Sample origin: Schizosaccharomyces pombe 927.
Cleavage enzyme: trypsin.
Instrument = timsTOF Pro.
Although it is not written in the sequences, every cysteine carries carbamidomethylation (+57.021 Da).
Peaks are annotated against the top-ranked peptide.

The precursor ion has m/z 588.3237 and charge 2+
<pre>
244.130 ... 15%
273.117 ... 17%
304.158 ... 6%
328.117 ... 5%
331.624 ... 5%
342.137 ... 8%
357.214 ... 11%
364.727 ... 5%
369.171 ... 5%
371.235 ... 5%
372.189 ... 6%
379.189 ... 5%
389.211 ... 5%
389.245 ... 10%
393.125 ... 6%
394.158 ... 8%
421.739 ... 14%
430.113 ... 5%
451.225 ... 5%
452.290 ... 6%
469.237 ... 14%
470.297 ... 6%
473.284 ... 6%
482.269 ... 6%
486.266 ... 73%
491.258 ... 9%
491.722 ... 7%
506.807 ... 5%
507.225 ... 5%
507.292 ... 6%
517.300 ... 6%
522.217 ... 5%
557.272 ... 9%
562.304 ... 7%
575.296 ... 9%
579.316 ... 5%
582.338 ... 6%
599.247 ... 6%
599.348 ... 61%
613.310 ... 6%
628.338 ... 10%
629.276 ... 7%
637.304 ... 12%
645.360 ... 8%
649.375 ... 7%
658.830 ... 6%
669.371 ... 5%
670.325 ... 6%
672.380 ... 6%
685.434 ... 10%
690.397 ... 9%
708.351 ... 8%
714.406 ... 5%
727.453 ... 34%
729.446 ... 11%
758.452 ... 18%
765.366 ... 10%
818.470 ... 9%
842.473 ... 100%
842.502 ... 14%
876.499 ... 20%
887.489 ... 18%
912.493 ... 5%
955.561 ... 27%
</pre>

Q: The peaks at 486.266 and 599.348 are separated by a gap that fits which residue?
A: A residue mass of 113.084, that of leucine or isoleucine (L/I), matches the observed gap of 113.082.

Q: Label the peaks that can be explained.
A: 389.211 is y3, 486.266 is y4, 599.348 is y5, 727.453 is y6, 842.473 is y7, 421.739 is y7(2+), 955.561 is y8, 273.117 is y2-NH3, 372.189 is y3-NH3, 469.237 is y4-NH3, 672.380 is b6-H2O, 579.316 is prec-H2O(2+), 244.130 is int. DK, 357.214 is int. LDK, 470.297 is int. LDKI

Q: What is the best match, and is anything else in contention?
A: GYLDKIPVDR, probability 0.99

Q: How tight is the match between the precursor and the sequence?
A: The theoretical m/z is 588.3246, which gives an error of -1.5 ppm.

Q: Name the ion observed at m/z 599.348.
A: The ion at m/z 599.348 is y5, corresponding to the last 5 residues (IPVDR), charge 1+.

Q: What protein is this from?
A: ATP synthase subunit alpha, mitochondrial (atp1, P24487), residues 479 to 488.

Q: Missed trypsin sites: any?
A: 1 in total, after K5.